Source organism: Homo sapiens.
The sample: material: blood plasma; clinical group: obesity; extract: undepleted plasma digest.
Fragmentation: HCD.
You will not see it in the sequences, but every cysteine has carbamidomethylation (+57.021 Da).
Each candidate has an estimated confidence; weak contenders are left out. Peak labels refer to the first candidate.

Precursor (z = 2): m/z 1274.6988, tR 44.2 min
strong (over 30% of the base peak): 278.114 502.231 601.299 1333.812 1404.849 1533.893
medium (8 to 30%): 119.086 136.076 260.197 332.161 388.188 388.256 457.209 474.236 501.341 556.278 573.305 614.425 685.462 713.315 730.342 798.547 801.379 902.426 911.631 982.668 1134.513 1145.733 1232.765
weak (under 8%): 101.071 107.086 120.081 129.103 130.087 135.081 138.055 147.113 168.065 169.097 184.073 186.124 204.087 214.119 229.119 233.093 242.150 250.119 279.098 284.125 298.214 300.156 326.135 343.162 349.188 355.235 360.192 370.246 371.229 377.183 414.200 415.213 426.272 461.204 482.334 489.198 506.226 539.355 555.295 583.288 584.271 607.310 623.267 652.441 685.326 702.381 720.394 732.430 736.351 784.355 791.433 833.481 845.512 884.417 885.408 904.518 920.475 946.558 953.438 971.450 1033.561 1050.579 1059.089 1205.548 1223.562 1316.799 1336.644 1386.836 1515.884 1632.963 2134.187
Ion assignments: 147.113 (y1 +K), 260.197 (y2 +L), 388.256 (y3 +Q), 501.341 (y4 +L), 614.425 (y5 +L), 685.462 (y6 +A), 798.547 (y7 +L), 911.631 (y8 +L), 982.668 (y9 +A), 1145.733 (y10 +Y), 1232.765 (y11 +S), 1333.812 (y12 +T), 1404.849 (y13 +A), 1533.893 (y14 +E), 1632.963 (y15 +V), 129.103 (y1-18), 130.087 (y1-17), 370.246 (y3-18), 371.229 (y3-17), 1386.836 (y13-18), 1515.884 (y14-18), 2134.187 (y19-17), 186.124 (internal GK), 214.119 (internal NV), 229.119 (internal VE), 242.150 (internal QL), 250.119 (internal YN-28), 278.114 (internal YN), 298.214 (internal ALL), 300.156 (internal VEA), 343.162 (internal NVE), 355.235 (internal LLQ), 377.183 (internal YNV), 414.200 (internal NVEA), 426.272 (internal ALLQ), 506.226 (internal YNVE), 101.071 (imm(Q)), 136.076 (imm(Y))
Top hit: DPGKQLYNVEATSYALLALLQLK 0.90
Modifications: none
Precursor mass error: -4.6 ppm
Share of listed intensity explained: 51%
From protein: Complement C3 (C3, P01024)
Location: 1222-1244
Protein's organism: Homo sapiens
Observed mass: 2547.383 Da